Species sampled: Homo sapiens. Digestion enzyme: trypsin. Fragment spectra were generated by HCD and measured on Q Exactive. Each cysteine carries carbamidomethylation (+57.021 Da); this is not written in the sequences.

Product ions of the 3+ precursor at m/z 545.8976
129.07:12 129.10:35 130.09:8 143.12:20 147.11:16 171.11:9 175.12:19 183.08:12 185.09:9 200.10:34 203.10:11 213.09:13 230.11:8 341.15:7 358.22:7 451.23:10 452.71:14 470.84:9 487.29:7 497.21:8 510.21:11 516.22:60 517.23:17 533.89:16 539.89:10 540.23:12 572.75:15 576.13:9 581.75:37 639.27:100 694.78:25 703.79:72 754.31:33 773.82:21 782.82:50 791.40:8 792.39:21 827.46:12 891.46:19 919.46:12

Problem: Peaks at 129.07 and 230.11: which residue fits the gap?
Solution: The difference is 101.04, which corresponds to threonine (T), residue mass 101.05.

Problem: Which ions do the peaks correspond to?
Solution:
* 175.12 = y(1) +R
* 452.71 = y(7)++
* 517.23 = y(8)++ +E
* 581.75 = y(9)++ +E
* 639.27 = y(10)++ +D
* 703.79 = y(11)++ +E
* 754.31 = y(12)++ +T
* 782.82 = y(13)++ +G
* 129.07 = b(2) +AG
* 230.11 = b(3) +T
* 572.75 = y(9)-H2O++
* 694.78 = y(11)-H2O++
* 773.82 = y(13)-H2O++
* 341.15 = b(4)-H2O
* 539.89 = precursor-H2O+++
* 540.23 = precursor-NH3+++

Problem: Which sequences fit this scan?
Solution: AGTEDEEEEEEGRR
Conf.: 99%

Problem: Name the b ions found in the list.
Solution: b2 and b3.

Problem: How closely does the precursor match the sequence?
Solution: Calc. m/z 545.8958, error +3.3 ppm.

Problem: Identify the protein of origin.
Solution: Proteasome assembly chaperone 1 (PSMG1, O95456), residues 16 to 29.